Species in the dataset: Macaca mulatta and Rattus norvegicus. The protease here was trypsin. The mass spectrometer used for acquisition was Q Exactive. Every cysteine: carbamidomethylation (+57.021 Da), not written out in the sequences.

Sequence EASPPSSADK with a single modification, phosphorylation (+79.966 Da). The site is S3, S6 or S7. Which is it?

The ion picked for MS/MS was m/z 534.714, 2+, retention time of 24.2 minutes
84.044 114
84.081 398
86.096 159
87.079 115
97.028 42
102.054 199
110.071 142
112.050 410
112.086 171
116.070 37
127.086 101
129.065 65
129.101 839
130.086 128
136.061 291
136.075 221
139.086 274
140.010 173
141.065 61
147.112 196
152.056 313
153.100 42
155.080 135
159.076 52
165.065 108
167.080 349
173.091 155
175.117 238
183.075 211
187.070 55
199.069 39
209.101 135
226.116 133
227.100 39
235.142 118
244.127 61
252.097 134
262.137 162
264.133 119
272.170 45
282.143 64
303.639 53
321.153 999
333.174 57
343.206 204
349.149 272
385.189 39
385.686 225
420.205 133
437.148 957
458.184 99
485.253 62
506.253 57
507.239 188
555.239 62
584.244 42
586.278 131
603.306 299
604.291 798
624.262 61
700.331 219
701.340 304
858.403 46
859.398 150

The modified residue is S3: EAS(ph)PPSSADK. S3, not S6, is consistent with y5 at 507.239, y6 at 604.291 and y7 at 701.340. A fit to y5 at 507.239, y6 at 604.291 and y7 at 701.340 is obtained with S3 and not with S7.

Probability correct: 99%
Annotation: 84.04 immonium E-H2O, 84.08 immonium K-NH3, 102.05 a1, 129.10 y1-H2O, 130.09 y1-NH3, 147.11 y1, 173.09 a2, 183.08 b2-H2O, 244.13 y2-H2O, 262.14 y2, 264.13 int(PPS-H2O), 282.14 int(PPS), 333.17 y3, 385.69 y8-H3PO4²⁺, 420.21 y4, 458.18 int(PSSAD), 507.24 y5, 555.24 int(PPSSAD), 586.28 y6-H2O, 604.29 y6, 701.34 y7